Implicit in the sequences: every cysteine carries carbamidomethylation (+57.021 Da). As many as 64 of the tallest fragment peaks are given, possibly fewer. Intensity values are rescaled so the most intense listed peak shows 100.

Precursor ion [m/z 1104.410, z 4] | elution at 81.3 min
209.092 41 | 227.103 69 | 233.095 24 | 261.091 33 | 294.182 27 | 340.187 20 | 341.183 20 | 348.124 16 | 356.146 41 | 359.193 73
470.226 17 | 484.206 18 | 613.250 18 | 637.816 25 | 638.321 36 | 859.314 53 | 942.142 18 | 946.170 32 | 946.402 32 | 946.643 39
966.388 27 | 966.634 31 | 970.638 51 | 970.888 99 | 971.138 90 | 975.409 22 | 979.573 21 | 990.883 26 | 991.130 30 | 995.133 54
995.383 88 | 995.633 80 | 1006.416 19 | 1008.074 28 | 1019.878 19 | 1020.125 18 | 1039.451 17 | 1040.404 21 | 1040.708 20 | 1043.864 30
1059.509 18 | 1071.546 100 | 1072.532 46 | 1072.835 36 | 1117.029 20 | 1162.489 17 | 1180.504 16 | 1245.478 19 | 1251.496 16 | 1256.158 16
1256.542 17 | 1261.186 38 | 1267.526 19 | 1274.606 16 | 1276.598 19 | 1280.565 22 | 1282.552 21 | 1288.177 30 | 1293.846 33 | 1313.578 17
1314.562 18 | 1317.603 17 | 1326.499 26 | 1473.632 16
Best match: EPIPEEQEMDFRPVDEGEECS(+79.97)DS(+79.97)EGS(+79.97)HNEEAKEPDK - 35%; else something unlisted - 65%
Marked peaks:
359.193: y3
227.103: b2
209.092: b2-H2O
340.187: b3
341.183: y3-H2O
1059.509: y9
470.226: y4-H2O
1180.504: b10-H2O

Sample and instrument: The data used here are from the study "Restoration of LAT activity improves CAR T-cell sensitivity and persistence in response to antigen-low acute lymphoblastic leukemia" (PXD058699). Species: Homo sapiens. Recorded for this sample: strain: Jurkat (CD22BBz CAR clone) co-incubated with NALM6; material: cells; time: 15 min co-incubation; extract: phosphopeptides (TiO2 and Fe-NTA enrichment); fraction: high pH fraction 5. The proteins had been digested by trypsin. MS instrument: Q Exactive HF-X | fragmentation: HCD.